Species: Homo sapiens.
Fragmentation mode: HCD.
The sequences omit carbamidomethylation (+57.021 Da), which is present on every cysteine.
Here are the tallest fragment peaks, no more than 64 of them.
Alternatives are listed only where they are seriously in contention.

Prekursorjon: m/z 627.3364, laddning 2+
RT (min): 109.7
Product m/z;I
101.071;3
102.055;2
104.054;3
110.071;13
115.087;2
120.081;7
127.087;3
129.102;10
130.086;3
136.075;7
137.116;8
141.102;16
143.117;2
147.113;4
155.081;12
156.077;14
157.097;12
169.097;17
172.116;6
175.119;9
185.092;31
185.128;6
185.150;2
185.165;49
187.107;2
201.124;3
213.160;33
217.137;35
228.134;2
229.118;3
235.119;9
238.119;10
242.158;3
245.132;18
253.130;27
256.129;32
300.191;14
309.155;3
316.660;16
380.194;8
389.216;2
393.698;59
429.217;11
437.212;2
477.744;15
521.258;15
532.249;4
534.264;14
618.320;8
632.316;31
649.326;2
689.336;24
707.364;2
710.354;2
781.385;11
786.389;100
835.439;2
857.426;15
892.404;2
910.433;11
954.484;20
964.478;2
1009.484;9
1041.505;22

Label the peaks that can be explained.
101.071: immonium Q, 110.071: immonium H, 127.087: PG-CO internal, 141.102: PA-CO internal, 155.081: PG internal, 156.077: y1, 157.097: SP-CO internal, 169.097: PA internal, 185.092: SP internal, 185.165: a2, 187.107: VS internal, 213.160: b2, 235.119: y2-H2O, 238.119: SPA-H2O internal, 253.130: y2, 256.129: SPA internal, 300.191: b3, 309.155: PGPG internal, 316.660: y6²⁺, 380.194: PGPQ internal, 393.698: y8²⁺, 429.217: y9²⁺, 477.744: y10²⁺, 521.258: y11²⁺, 534.264: PGPGPQ internal, 632.316: y6, 689.336: y7, 786.389: y8, 857.426: y9, 954.484: y10, 1041.505: y11

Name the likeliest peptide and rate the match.
LVSPAPGPGPQPH
Match confidence: 99%
Other candidates: none